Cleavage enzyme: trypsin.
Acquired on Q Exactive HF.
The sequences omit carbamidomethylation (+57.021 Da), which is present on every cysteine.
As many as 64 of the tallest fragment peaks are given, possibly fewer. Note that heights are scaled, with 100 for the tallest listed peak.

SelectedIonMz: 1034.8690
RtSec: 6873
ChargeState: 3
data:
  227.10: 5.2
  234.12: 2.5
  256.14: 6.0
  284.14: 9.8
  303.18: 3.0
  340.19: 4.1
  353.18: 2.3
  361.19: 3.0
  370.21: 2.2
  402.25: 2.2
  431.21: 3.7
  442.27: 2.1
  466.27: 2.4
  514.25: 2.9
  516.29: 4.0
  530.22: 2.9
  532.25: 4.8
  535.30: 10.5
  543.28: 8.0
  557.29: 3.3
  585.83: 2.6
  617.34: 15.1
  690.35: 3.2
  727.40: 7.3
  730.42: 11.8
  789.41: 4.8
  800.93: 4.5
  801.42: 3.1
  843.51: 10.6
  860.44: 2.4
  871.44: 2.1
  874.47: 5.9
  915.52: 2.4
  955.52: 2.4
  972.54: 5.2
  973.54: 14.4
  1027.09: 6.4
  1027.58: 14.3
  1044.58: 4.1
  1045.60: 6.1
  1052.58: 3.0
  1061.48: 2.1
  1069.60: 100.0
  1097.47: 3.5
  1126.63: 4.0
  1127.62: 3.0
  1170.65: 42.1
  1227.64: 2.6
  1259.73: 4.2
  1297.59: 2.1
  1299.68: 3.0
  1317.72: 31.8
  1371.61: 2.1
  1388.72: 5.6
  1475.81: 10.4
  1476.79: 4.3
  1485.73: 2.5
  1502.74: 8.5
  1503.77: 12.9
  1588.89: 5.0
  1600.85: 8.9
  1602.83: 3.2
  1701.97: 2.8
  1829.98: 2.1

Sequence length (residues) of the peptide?
Residue count: 27.

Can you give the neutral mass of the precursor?
Applying (m/z − 1.00728) × 3 yields 3101.585 Da.

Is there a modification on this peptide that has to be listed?
No, none.

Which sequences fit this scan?
ALKEDGIFVAQTDNPWFTPELITNVQR, probability 0.99

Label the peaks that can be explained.
m/z 227.10: PE internal
m/z 256.14: PW-CO internal
m/z 284.14: PW internal
m/z 303.18: y2
m/z 340.19: PEL internal
m/z 402.25: y3
m/z 431.21: PWF internal
m/z 442.27: b4
m/z 516.29: y4
m/z 532.25: PWFT internal
m/z 535.30: y9²⁺
m/z 557.29: b5
m/z 585.83: y10²⁺
m/z 617.34: y5
m/z 727.40: b7
m/z 730.42: y6
m/z 800.93: y13²⁺
m/z 843.51: y7
m/z 874.47: b8
m/z 955.52: b9-H2O
m/z 972.54: y8
m/z 973.54: b9
m/z 1044.58: b10
m/z 1052.58: y9-NH3
m/z 1069.60: y9
m/z 1170.65: y10
m/z 1317.72: y11
m/z 1388.72: b13
m/z 1485.73: b14-NH3
m/z 1502.74: b14
m/z 1600.85: y13

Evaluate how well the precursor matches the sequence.
Error in ppm: +1.0 (calculated m/z 1034.8680).

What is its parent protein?
Polyamine aminopropyltransferase (speE, A0ABN3ZF21), residues 179 to 205.

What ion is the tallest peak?
The peak at m/z 1069.60 is the ion y9, which here means the last 9 residues (PELITNVQR), charge 1+.

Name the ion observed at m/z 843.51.
It is y7 at m/z 843.51: the last 7 residues (LITNVQR), charge 1+.